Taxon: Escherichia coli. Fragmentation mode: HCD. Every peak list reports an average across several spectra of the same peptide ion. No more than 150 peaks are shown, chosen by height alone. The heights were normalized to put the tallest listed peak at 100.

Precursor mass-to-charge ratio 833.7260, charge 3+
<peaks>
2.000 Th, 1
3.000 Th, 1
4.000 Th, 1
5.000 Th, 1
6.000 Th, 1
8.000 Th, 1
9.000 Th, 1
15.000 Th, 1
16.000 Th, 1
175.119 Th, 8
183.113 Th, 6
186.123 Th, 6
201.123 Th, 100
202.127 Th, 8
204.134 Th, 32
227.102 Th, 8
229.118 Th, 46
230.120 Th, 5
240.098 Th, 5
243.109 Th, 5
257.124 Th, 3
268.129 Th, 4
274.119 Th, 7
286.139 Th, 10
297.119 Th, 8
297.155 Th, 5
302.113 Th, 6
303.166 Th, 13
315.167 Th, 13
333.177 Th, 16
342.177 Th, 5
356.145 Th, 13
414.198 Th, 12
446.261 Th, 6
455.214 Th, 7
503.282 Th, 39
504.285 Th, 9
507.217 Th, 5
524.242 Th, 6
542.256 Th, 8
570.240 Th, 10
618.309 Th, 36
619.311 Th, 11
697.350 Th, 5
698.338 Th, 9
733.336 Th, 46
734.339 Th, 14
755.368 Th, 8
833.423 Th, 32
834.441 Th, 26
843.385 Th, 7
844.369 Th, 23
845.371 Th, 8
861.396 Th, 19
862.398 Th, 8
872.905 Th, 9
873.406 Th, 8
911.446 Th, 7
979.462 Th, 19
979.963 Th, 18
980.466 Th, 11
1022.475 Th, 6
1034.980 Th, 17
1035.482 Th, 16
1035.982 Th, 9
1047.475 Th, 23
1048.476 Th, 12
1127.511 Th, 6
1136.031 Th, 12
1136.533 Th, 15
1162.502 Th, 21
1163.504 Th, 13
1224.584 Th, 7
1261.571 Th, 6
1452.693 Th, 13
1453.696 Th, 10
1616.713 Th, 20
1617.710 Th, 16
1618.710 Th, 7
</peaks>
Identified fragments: y2 at 204.13, y3 at 333.18, y4 at 446.26, y5 at 503.28, y6 at 618.31, y7 at 733.34, y8 at 861.40, y9 at 1047.48, y9^2+ at 524.24, y10 at 1162.50, y11 at 1261.57, y14 at 1616.71, y15^2+ at 872.91, y18^2+ at 979.46, y21^2+ at 1136.03, b2 at 229.12, b3 at 286.14, b4 at 414.20, b5 at 542.26, b8 at 755.37, b14 at 1452.69, y2-H2O at 186.12, y3-H2O at 315.17, y8-H2O at 843.39, y8-NH3 at 844.37, y19-NH3^2+ at 1034.98, y21-NH3^2+ at 1127.51, b3-H2O at 268.13, a2 at 201.12, int PE at 227.10, int QGG at 243.11, int QQ at 257.12, int DW-CO at 274.12, int DW at 302.11, int QGGV at 342.18, int PEE at 356.15, int PEEV at 455.21, int PEEVD at 570.24, a2 iso1 at 202.13, b2 iso1 at 230.12, y5 iso1 at 504.29, y6 iso1 at 619.31, y7 iso1 at 734.34, y8-NH3 iso1 at 845.37, y8 iso1 at 862.40, y15^2+ iso1 at 873.41, y18^2+ iso1 at 979.96, y18^2+ iso2 at 980.47, y19-NH3^2+ iso1 at 1035.48, y19-NH3^2+ iso2 at 1035.98, y9 iso1 at 1048.48, y21^2+ iso1 at 1136.53, y10 iso1 at 1163.50, b14 iso1 at 1453.70, y14 iso1 at 1617.71, y14 iso2 at 1618.71
Call: DLGQQGGVKPEEVDWQDN(deam)GLEGK
Confidence: 99%
Alternatives: none in contention
Elemental formula: C106H163N29O41; Calculated monoisotopic mass: 2498.1561 Da; Explained intensity: 85%; From protein: Respiratory nitrate reductase 1 alpha chain (narG, P09152); Position in protein: 743-765